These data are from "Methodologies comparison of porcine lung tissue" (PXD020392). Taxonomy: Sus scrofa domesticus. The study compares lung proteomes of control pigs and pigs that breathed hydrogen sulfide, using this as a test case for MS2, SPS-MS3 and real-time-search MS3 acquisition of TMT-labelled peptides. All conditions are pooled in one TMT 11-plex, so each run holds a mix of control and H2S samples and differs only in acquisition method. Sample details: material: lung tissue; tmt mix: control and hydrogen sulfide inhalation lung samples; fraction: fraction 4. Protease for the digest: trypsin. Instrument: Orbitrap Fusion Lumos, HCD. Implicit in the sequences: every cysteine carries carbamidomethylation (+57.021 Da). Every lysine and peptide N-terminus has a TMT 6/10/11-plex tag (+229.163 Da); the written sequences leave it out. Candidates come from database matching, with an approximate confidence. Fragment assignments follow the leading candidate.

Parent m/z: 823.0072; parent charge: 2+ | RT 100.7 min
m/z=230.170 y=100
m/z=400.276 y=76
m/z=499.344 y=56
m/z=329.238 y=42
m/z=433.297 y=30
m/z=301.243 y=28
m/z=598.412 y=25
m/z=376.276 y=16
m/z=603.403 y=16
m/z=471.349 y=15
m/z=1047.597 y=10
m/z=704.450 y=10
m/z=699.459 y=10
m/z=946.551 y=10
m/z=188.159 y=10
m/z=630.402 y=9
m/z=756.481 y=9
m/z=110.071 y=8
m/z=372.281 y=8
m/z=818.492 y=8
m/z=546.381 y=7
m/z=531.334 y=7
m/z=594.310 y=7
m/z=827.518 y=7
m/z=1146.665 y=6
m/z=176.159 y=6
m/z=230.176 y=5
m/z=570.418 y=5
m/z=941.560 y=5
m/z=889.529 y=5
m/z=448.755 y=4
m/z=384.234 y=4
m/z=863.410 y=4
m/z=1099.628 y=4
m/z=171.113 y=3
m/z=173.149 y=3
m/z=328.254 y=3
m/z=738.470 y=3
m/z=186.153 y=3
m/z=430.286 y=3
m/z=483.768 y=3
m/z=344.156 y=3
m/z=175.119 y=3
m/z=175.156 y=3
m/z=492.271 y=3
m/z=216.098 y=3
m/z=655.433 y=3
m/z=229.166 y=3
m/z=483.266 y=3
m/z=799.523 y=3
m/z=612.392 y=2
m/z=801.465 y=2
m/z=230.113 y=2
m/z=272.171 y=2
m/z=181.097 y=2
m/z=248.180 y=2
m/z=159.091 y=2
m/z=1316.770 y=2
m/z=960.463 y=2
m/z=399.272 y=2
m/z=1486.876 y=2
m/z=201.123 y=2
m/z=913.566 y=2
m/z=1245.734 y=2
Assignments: y1+ +K 376.28, y2+ +G 433.30, y3+ +I 546.38, y4+ +G 603.40, y5+ +T 704.45, y6+ +N 818.49, y7+ +A 889.53, y8+ +G 946.55, y9+ +T 1047.60, y10+ +V 1146.67, y11+ +V 1245.73, y12+ +A 1316.77, b1+ +V 329.24, b2+ +A 400.28, b3+ +V 499.34, b4+ +V 598.41, b5+ +T 699.46, b6+ +G 756.48, b7+ +A 827.52, b8+ +N 941.56, b10+ +TG 1099.63, y6-NH3+ 801.47, b6-H2O+ 738.47, a1+ 301.24, a2+ 372.28, a3+ 471.35, a4+ 570.42, a7+ 799.52, a8+ 913.57, int. AV 171.11, int. VT 201.12, int. NT 216.10, int. TGA 230.11, int. TGAN 344.16, whole tag 230.17
Interpretation: VAVVTGANTGIGK
Probability: 0.99
Modifications: only the fixed ones | Calculated monoisotopic mass: 1643.9976 Da | Backbone bonds with an ion: 12 of 12 | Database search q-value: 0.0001 | Precursor neutral mass: 1644.000 Da | Residues whose order the peaks leave open: none